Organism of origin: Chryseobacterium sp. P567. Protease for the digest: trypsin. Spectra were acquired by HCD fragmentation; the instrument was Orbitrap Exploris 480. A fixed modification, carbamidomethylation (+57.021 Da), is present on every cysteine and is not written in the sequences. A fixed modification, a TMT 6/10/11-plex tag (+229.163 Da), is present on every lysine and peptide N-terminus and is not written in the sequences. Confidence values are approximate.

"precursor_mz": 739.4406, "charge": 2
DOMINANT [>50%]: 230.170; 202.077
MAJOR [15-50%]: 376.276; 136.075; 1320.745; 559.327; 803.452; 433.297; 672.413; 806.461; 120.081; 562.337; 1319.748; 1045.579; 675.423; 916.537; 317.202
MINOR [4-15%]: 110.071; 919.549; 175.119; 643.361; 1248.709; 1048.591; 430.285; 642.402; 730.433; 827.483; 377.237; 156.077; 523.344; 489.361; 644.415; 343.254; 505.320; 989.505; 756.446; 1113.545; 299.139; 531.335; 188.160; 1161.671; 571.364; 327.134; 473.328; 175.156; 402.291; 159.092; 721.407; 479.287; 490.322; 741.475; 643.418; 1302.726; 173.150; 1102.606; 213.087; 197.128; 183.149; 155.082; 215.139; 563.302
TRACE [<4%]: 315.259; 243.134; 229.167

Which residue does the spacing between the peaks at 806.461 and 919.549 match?
The difference is 113.088, which corresponds to leucine or isoleucine (L/I), residue mass 113.084.

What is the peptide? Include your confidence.
SLELMLEGK - firm, 99%

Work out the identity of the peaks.
230.170 tag ion | 376.276 y1 | 559.327 b3 | 803.452 b5 | 433.297 y2 | 672.413 b4 | 806.461 y5 | 562.337 y3 | 1045.579 b7 | 675.423 y4 | 916.537 b6 | 317.202 b1 | 919.549 y6 | 1048.591 y7 | 430.285 b2 | 730.433 p-18(2+) | 644.415 a4 | 531.335 a3 | 1161.671 y8 | 402.291 a2 | 1102.606 b8

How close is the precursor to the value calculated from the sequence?
The calculated m/z equals 739.4386; accordingly, the error equals +2.6 ppm.

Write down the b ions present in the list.
b1, b2, b3, b4, b5, b6, b7 and b8.

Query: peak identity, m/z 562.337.
The m/z 562.337 peak is y3, meaning the last 3 residues (EGK), charge 1+.

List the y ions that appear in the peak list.
y1, y2, y3, y4, y5, y6, y7 and y8.